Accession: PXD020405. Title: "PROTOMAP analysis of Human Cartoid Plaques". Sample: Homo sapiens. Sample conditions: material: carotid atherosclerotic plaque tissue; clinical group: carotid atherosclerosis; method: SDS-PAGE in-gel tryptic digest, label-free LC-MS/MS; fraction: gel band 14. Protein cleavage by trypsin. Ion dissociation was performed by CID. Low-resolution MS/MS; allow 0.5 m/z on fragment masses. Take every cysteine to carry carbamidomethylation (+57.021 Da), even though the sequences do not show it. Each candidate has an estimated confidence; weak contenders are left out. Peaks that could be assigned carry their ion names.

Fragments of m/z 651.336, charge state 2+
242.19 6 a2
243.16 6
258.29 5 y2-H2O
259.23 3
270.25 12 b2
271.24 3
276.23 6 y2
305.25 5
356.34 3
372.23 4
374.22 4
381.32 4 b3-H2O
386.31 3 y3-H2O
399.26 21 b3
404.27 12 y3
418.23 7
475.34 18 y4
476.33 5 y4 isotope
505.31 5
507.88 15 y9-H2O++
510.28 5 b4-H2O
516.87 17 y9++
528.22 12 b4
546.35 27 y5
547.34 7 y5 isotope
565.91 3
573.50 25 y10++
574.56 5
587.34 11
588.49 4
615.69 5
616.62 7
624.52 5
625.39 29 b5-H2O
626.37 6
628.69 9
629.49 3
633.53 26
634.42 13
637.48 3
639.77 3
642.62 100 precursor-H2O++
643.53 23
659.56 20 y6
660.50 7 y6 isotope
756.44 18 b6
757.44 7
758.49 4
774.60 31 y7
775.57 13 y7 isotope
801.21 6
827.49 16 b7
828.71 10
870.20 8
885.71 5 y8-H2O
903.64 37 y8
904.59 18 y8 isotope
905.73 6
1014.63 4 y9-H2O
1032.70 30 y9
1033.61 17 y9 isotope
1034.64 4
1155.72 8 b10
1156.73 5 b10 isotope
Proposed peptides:
1. [Formyl]-QLEEDIAAKEK [good]
Chemical formula: C55H92N14O22
Calculated monoisotopic mass: 1300.6511 Da
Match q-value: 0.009
Species: Homo sapiens
Precursor neutral mass: 1300.657 Da
Order taken from the database: none